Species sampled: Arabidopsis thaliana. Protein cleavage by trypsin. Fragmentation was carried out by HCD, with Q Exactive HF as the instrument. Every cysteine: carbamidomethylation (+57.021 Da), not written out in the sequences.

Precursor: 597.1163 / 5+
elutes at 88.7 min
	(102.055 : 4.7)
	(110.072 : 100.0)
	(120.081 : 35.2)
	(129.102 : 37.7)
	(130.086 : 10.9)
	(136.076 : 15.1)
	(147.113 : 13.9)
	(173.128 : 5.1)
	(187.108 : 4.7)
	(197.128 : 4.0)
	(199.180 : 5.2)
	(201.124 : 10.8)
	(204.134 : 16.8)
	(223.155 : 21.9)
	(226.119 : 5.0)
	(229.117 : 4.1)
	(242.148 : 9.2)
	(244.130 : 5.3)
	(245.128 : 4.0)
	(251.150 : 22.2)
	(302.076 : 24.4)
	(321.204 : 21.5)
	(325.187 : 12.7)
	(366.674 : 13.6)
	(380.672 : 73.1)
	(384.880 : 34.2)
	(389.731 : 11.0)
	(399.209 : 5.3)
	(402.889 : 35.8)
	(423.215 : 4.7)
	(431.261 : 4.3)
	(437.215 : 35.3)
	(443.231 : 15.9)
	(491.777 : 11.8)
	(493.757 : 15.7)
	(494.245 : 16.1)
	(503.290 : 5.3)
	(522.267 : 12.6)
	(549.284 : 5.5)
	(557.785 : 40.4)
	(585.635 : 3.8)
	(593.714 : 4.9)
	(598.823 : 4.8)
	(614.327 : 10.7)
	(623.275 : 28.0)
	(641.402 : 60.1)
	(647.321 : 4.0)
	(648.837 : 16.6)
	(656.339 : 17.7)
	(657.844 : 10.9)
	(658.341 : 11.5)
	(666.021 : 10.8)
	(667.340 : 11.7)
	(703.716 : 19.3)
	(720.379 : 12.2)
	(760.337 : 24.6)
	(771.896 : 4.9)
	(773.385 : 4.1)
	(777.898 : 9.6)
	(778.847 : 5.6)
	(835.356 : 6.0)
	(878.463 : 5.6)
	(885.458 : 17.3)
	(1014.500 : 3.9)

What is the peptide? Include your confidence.
HINEEHILGAISIDKDVDGFHPLNIGK (confidence 99%)

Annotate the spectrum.
ion	m/z
imm H	110.072
b6^2	380.672
y6	641.402
b10^2	557.785
y1-H2O	129.102
b7^2	437.215
imm F	120.081
b5	623.275
b6	760.337
b2	251.150
a2	223.155
y6^2	321.204
y20^3	703.716
y12^2	656.339
y2	204.134
b12-H2O^2	648.837
b8^2	493.757
y1	147.113
int(PLN)	325.187
b9^2	522.267
y13^2	720.379
y9^2	491.777
b18^3	667.340
b12^2 iso1	658.341
y7^2	389.731
y1-NH3	130.086
b12^2	657.844
y19^3	666.021
int(IS)	201.124
b11^2	614.327
y14^2	777.898
int(LGA)	242.148
int(DK)	244.130
int(IS-CO)	173.128
b14^2	771.896
precursor-NH3^5	593.714
y11^2	598.823
imm E	102.055
y2-NH3	187.108
y4	431.261
int(ID)	229.117
y16^3	585.635

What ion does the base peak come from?
m/z: 110.072 | Ion: imm H | Description: the immonium ion of histidine

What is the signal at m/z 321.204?
Ion: y6^2. m/z: 321.204. Corresponds to the last 6 residues (PLNIGK), charge 2+.

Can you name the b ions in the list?
b2, b5, b6, b7, b8, b9, b10, b11, b12, b14 and b18.